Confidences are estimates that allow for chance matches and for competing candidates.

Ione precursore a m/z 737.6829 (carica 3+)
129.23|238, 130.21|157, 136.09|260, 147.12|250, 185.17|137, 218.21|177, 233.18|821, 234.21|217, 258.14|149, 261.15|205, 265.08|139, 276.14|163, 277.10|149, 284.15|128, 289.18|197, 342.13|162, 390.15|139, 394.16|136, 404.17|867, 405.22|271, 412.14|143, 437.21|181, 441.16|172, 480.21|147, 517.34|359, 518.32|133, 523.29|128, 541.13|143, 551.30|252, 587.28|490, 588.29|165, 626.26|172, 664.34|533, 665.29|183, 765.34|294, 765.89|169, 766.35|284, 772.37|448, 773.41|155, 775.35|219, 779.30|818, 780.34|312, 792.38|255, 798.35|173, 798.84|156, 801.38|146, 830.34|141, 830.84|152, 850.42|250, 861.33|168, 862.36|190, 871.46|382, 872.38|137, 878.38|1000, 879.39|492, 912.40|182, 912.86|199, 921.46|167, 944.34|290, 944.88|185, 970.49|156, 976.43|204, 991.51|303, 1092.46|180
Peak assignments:
* 147.12 = y1
* 276.14 = y2
* 779.30 = y12^2+
* 830.34 = y13^2+
* 976.43 = y15^2+
* 261.15 = b2
* 801.38 = b6
* 258.14 = y2-H2O
* 233.18 = a2
* 136.09 = imm Y
Hits:
1. FIYETM[Oxidation]YILRPDM[Oxidation]TEEK | 99%
Elemental formula: C99H151N21O32S2; Precursor mass error: -0.3 ppm; Share of listed intensity explained: 19%; Cleavages seen: 6 of 16; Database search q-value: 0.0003; Source protein: Small ribosomal subunit protein bS6 (rpsF, Q10XV0); Location: 4-20; Observed mass: 2210.027 Da

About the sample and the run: The sample was obtained from Trichodesmium erythraeum IMS101. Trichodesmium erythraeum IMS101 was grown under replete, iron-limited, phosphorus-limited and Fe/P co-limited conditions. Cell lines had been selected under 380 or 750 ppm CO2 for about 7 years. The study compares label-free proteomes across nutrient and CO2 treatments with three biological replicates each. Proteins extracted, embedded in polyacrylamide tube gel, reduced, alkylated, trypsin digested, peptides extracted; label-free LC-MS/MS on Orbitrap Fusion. Sample conditions: strain: IMS101. The peptides result from digestion with trypsin. Instrument used: Orbitrap Fusion. Fragments were measured at unit resolution, so match them within 0.5 m/z.